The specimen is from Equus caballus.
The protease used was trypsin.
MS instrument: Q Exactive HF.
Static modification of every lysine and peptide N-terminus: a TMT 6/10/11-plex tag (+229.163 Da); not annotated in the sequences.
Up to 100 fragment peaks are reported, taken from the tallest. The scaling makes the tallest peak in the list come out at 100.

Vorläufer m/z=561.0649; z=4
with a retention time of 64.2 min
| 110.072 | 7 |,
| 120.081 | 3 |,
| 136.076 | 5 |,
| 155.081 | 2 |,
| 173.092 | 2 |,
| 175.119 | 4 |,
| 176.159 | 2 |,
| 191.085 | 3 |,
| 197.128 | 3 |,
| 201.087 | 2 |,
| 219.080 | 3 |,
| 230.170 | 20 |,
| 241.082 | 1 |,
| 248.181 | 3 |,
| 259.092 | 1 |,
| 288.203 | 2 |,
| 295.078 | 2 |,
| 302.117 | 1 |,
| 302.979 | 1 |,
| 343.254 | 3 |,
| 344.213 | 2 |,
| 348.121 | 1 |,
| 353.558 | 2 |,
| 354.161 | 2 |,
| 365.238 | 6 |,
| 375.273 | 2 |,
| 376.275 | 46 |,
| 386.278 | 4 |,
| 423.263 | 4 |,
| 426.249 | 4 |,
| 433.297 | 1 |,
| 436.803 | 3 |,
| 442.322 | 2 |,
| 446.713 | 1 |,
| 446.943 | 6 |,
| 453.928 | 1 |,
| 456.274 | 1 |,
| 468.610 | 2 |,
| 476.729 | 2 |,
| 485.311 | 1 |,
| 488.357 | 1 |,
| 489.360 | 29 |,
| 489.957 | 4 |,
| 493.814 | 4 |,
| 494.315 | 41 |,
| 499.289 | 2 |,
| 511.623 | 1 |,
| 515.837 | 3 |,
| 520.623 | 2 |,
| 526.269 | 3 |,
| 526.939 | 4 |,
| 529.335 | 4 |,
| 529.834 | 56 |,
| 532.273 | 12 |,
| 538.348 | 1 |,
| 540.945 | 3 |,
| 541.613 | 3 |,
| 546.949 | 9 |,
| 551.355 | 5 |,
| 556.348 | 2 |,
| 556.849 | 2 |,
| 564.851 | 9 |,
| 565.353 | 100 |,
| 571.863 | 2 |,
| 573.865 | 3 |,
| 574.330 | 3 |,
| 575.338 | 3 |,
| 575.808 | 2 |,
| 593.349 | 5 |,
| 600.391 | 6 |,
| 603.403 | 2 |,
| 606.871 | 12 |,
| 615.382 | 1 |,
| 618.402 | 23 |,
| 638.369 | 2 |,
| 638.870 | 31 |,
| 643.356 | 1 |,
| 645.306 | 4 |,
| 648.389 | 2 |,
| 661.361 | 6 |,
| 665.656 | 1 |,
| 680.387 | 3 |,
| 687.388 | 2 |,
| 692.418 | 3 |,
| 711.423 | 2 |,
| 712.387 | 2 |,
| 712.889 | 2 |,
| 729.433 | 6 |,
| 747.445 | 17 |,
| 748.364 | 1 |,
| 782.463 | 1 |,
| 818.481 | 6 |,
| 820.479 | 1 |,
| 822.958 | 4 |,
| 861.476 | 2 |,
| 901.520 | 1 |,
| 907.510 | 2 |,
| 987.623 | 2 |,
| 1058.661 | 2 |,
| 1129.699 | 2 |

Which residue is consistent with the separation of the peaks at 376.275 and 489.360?
The two peaks differ by 113.085; this matches leucine or isoleucine (L/I), residue mass 113.084.

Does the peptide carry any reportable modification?
Yes, oxidation on M8 and oxidation on M9.

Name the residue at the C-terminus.
Lysine, K.

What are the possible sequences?
KAITDAAM(+15.99)M(+15.99)AEELK
Estimated probability: 99%
Also possible: none close

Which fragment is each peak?
int. AE-CO (173.092) | int. AM(+15.99)-CO (191.085) | int. AE (201.087) | int. AM(+15.99) (219.080) | intact tag (230.170) | int. EE-H2O (241.082) | int. EE (259.092) | int. M(+15.99)M(+15.99) (295.078) | int. M(+15.99)AE (348.121) | y(1) (376.275) | b(3)++ (386.278) | b(4)++ (436.803) | b(5)-H2O++ (485.311) | y(2) (489.360) | b(5)++ (494.315) | b(6)++ (529.834) | b(7)-H2O++ (556.348) | b(7)-H2O++ M+1 (556.849) | b(7)++ (565.353) | y(3)-H2O (600.391) | y(3) (618.402) | b(8)++ (638.870) | b(9)++ (712.387) | b(9)++ M+1 (712.889) | y(4)-H2O (729.433) | y(4) (747.445) | y(5) (818.481) | y(6)-CH4SO (901.520) | b(5) (987.623) | b(6) (1058.661) | b(7) (1129.699)
Looks chimeric with: YVTVQSISGTGALR [z=3] - y(1) (175.119) | y(2) (288.203) | y(6) (574.330) | b(3) (593.349) | y(7) (661.361) | b(4) (692.418) | b(5) (820.479) | y(9) (861.476) | b(6) (907.510)